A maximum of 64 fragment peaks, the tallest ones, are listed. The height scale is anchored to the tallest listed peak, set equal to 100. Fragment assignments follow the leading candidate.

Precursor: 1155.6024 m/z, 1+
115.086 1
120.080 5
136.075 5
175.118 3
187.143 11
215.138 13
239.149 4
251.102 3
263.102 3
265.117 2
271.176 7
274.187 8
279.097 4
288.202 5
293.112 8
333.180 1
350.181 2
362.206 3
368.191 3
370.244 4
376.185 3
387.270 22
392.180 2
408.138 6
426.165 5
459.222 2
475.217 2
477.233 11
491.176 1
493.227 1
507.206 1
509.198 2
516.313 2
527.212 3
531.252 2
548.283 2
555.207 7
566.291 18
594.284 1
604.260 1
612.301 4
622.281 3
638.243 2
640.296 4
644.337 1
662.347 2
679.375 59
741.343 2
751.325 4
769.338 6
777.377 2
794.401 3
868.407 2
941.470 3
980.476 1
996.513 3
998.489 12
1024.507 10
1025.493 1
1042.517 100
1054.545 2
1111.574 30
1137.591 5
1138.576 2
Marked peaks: [(120.080, "F immonium"), (136.075, "Y immonium"), (187.143, "a2"), (215.138, "b2"), (251.102, "DY-28 internal"), (263.102, "FD internal"), (265.117, "YE-28 internal"), (279.097, "DY internal"), (288.202, "y2"), (293.112, "YE internal"), (362.206, "b3"), (376.185, "LFD internal"), (387.270, "y3"), (392.180, "YEV internal"), (408.138, "DYE internal"), (426.165, "FDY internal"), (459.222, "b4-18"), (477.233, "b4"), (507.206, "DYEV internal"), (516.313, "y4"), (548.283, "YEVR internal"), (555.207, "FDYE internal"), (612.301, "a5"), (622.281, "b5-18"), (640.296, "b5"), (662.347, "y5-17"), (679.375, "y5"), (741.343, "a6"), (751.325, "b6-18"), (769.338, "b6"), (777.377, "y6-17"), (794.401, "y6"), (868.407, "b7"), (941.470, "y7"), (996.513, "a8"), (1024.507, "b8"), (1054.545, "y8"), (1137.591, "parent-18"), (1138.576, "parent-17")]
Potential peptides:
* TLFDYEVRL - 0.99
Elemental formula: C54H82N12O16 | Calculated monoisotopic mass: 1154.5972 Da | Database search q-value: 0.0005 | Order taken from the database: none

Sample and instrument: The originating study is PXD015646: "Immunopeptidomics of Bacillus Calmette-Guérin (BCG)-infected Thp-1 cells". Experimental condition: organism: Homo sapiens infected with Mycobacterium bovis BCG; strain: THP-1; material: macrophage-like cells (PMA-differentiated); treatment: infection with BCG-GFP; extract: HLA class I-bound peptides (W6/32 immunoprecipitation); fraction: pooled even HPLC fractions. No protease was used to prepare these peptides. Mass spectrometer used: Orbitrap Fusion Lumos.